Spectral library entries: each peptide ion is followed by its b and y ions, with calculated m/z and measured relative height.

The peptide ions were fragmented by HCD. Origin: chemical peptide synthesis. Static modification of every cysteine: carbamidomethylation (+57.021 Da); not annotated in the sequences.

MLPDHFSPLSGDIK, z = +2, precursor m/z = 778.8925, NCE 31
  147.113|184 "y1"
  245.132|76 "b2"
  260.197|248 "y2"
  519.277|100 "y5"
  550.790|299 "y10++"
  608.304|30 "y11++"
  656.830|999 "y12++"
  713.372|105 "y13++"
  729.414|238 "y7"
  741.339|31 "b6"
  816.446|280 "y8"
  828.371|48 "b7"
  963.515|251 "y9"
  1100.573|109 "y10"
  1215.600|35 "y11"
  1297.588|102 "b12"
  1312.653|172 "y12"

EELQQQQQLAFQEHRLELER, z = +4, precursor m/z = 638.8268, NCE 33
  175.119|222 "y1"
  259.092|180 "b2"
  372.177|59 "b3"
  417.246|34 "y3"
  452.905|38 "y10+++"
  476.585|39 "y11+++"
  476.770|126 "y7++"
  500.235|91 "b4"
  514.279|29 "y12+++"
  541.291|61 "y8++"
  546.288|37 "y4"
  605.320|213 "y9++"
  628.294|55 "b5"
  678.855|489 "y10++"
  685.024|43 "y16+++"
  714.373|999 "y11++"
  770.915|735 "y12++"
  793.396|53 "b19+++"
  834.944|392 "y13++"
  898.974|185 "y14++"
  963.003|61 "y15++"

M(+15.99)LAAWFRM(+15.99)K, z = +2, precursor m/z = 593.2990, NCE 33
  147.113|54 "y1"
  261.127|807 "b2"
  294.148|36 "y2"
  332.164|649 "b3"
  392.202|70 "y5++"
  403.201|128 "b4"
  427.721|92 "y6++"
  450.249|122 "y3"
  463.239|220 "y7++"
  519.781|102 "y8++"
  589.280|34 "b5"
  597.318|335 "y4"
  783.397|523 "y5"
  854.434|731 "y6"
  892.450|33 "b7"
  925.471|999 "y7"
  1038.555|141 "y8"

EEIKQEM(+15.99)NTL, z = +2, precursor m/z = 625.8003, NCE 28
  132.102|176 "y1"
  233.150|476 "y2"
  259.092|999 "b2"
  372.177|71 "b3"
  494.228|39 "y4"
  500.271|48 "b4"
  560.253|120 "b9++"
  628.330|162 "b5"
  757.373|168 "b6"
  879.424|307 "y7"
  904.408|222 "b7"
  992.508|244 "y8"
  1018.451|212 "b8"

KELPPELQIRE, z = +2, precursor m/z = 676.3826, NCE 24
  148.060|9 "y1"
  258.145|62 "b2"
  304.162|21 "y2"
  371.229|700 "b3"
  417.246|17 "y3"
  442.745|28 "y7++"
  468.282|53 "b4"
  491.272|826 "y8++"
  545.304|27 "y4"
  547.814|166 "y9++"
  602.856|68 "b10++"
  658.388|62 "y5"
  694.377|24 "b6"
  787.431|20 "y6"
  807.461|9 "b7"
  884.484|213 "y7"
  935.520|11 "b8"
  981.536|999 "y8"
  1048.604|10 "b9"
  1094.620|203 "y9"
  1223.663|130 "y10"

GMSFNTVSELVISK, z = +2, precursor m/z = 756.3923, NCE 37
  147.113|282 "y1"
  189.069|438 "b2"
  234.145|999 "y2"
  276.101|329 "b3"
  347.229|707 "y3"
  446.297|261 "y4"
  559.381|192 "y5"
  688.424|110 "y6"
  775.456|672 "y7"
  874.524|279 "y8"
  975.572|210 "y9"
  1089.615|185 "y10"

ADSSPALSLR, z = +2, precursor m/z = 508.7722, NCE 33
  175.119|56 "y1"
  187.071|284 "b2"
  274.103|74 "b3"
  288.203|23 "y2"
  328.708|537 "y6++"
  361.135|17 "b4"
  372.224|39 "y7++"
  375.235|122 "y3"
  458.188|3 "b5"
  473.254|3 "y9++"
  488.319|137 "y4"
  529.225|3 "b6"
  559.356|171 "y5"
  642.309|2 "b7"
  656.409|999 "y6"
  743.441|131 "y7"
  830.473|252 "y8"
  945.500|32 "y9"